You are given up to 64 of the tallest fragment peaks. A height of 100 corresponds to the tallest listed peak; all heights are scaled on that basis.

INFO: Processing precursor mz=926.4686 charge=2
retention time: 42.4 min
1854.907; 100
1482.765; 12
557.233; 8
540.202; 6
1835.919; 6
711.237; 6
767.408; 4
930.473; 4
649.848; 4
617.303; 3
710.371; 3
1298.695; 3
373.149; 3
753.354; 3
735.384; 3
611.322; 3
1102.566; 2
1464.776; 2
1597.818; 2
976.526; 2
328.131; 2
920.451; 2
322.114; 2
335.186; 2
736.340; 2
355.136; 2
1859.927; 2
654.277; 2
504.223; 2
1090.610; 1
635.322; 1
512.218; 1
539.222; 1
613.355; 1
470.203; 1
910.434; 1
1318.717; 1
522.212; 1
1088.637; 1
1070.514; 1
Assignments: 322.114: b3, 504.223: b5-H2O, 617.303: b6-H2O, 635.322: b6, 649.848: b13-H2O++, 1298.695: b13-H2O
Sequences that fit:
- SN[-17.0265]HVTIVLGAINNTQSNS (confidence 40%)
- something unlisted (confidence 60%)
Neutral mass: 1850.923 Da

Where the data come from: The biological source of the sample is Flavobacterium johnsoniae. Proteolytic enzyme: trypsin. Mass spectrometer: timsTOF Pro.